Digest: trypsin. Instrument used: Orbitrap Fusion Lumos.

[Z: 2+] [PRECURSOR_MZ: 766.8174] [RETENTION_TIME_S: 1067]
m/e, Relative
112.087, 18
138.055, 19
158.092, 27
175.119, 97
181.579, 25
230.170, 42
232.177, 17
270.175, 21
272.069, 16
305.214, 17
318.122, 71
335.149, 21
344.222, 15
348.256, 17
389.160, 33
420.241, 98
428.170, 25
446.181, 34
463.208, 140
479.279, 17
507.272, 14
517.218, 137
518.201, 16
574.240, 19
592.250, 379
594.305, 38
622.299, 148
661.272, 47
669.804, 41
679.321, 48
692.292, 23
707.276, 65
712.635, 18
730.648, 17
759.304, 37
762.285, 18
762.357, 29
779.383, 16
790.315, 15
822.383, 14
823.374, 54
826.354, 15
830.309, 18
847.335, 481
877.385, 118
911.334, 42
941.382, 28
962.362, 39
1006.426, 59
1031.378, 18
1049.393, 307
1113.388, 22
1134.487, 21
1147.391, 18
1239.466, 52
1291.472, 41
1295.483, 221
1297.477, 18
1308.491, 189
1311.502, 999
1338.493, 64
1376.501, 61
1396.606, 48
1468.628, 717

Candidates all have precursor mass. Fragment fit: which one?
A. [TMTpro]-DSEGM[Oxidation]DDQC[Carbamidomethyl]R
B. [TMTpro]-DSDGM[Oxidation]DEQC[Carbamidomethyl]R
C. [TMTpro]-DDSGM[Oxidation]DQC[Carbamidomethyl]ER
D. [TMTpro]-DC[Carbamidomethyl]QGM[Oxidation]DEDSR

B ([TMTpro]-DSDGM[Oxidation]DEQC[Carbamidomethyl]R).

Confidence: confident
Peaks accounted for:
- y1, 175.119
- y2, 335.149
- y3, 463.208
- y4, 592.250
- y5, 707.276
- y7, 911.334
- y9, 1113.388
- b1, 420.241
- b2, 507.272
- b3, 622.299
- b4, 679.321
- b5, 826.354
- b6, 941.382
- y1-NH3, 158.092
- y2-NH3, 318.122
- y3-NH3, 446.181
- y4-H2O, 574.240
- y6-CH4SO, 790.315
- y7-CH4SO, 847.335
- y8-CH4SO, 962.362
- y9-CH4SO, 1049.393
- b5-CH4SO, 762.357
- b6-CH4SO, 877.385
- b7-CH4SO, 1006.426
- b8-CH4SO, 1134.487
- a2, 479.279
- a3, 594.305
- imm. R-NH3, 112.087
- cleaved tag, 305.214